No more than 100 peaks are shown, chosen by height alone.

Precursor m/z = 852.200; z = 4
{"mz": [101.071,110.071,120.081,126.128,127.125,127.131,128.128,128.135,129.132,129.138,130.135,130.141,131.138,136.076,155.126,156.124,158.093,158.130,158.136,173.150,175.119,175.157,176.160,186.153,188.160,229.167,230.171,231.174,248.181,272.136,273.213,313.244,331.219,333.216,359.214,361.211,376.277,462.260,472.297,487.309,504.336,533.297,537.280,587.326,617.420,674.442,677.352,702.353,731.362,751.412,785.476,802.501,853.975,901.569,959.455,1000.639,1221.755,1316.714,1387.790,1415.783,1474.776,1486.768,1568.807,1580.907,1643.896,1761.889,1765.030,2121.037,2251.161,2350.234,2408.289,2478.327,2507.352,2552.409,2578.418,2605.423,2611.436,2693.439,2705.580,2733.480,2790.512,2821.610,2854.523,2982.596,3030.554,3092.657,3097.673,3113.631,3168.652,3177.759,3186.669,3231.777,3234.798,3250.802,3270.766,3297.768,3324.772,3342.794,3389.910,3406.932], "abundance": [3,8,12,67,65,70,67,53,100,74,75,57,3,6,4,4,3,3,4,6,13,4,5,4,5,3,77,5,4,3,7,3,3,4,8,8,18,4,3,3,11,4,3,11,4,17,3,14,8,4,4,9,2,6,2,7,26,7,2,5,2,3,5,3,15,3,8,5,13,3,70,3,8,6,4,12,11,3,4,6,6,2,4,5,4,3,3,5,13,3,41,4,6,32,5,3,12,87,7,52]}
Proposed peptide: (tmt)-MTAM(ox)DNASK(tmt)NASEMIDK(tmt)LTLTFNR (85%)
Elemental formula: C136[13C]12H248N35[15N]3O46S3
Monoisotopic mass: 3404.7711 Da
Share of listed intensity explained: 55%
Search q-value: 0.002
From protein: ATP synthase F(1) complex subunit gamma, mitochondrial (ATP5F1C, P36542)
Taxon: Homo sapiens
Ions assigned:
120.081,imm. F
126.128,reporter
127.125,reporter
127.131,reporter
128.128,reporter
128.135,reporter
129.132,reporter
129.138,reporter
130.135,reporter
130.141,reporter
131.138,reporter
158.093,y1-NH3
175.119,y1
230.171,intact tag
231.174,intact tag iso1
272.136,y2-NH3
333.216,a1
361.211,b1
462.260,b2
533.297,b3
537.280,y4
731.362,b5-CH4SO
751.412,y6
1221.755,y8
1474.776,b10-CH4SO
1580.907,y11
1761.889,b13-CH4SO
2121.037,b16-CH4SO
2611.436,y19

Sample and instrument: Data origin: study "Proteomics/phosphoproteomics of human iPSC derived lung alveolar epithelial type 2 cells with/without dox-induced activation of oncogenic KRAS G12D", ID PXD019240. Origin (species): Homo sapiens. The sample: strain: iPSC line with NKX2-1 GFP and SFTPC tdTomato reporters; material: iPSC-derived alveolar epithelial type 2 cells; genotype: doxycycline-inducible KRAS G12D in AAVS1; extract: whole proteome; tmt mix: doxycycline vs vehicle. Proteins were subjected to digestion with trypsin. MS used: Q Exactive HF-X. Charge deconvolution was applied to those fragments whose charge was readable.